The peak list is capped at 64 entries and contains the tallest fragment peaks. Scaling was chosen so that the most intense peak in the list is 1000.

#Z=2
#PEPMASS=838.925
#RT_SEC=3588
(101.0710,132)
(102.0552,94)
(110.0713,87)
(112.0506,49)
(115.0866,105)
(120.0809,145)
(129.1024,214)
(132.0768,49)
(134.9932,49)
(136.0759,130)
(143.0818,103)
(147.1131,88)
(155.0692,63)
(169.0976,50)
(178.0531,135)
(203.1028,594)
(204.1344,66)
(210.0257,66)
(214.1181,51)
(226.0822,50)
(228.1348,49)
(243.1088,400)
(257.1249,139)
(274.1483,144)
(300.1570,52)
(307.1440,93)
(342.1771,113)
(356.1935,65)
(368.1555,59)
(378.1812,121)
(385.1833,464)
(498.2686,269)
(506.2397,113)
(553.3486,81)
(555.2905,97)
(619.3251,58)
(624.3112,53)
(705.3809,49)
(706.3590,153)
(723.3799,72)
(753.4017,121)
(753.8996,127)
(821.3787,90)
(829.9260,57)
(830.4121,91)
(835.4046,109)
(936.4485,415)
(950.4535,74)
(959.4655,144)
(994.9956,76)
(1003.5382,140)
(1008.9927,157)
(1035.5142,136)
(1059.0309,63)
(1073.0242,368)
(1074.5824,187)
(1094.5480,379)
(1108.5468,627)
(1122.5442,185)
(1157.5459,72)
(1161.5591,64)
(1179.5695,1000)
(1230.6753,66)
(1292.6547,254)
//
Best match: (carb)-VNQIGSVTESLQAC(cam)K (confidence 85%)
Mods: carbamylation on the N-terminus and carbamidomethylation on C14
Molecular formula: C68H117N21O26S
Theoretical neutral mass: 1675.8199 Da
Residues the ladder does not order: none
Fragment matches: 147.1131 is y1, 307.1440 is y2, 378.1812 is y3, 506.2397 is y4, 619.3251 is y5, 706.3590 is y6, 835.4046 is y7, 936.4485 is y8, 1035.5142 is y9, 1122.5442 is y10, 1179.5695 is y11, 1292.6547 is y12, 143.0818 is b1, 257.1249 is b2, 385.1833 is b3, 498.2686 is b4, 555.2905 is b5, 129.1024 is y1-H2O, 1161.5591 is y11-H2O, 368.1555 is b3-NH3, 624.3112 is b6-H2O, 723.3799 is b7-H2O, 115.0866 is a1, 830.4121 is p-NH3++, 243.1088 is NQ internal, 356.1935 is NQI internal, 101.0710 is imm. Q, 102.0552 is imm. E

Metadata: Sample organism: Homo sapiens. Experimental condition: genotype: CPE knockout. The enzyme used for digestion was trypsin. Instrument = Orbitrap Exploris 480.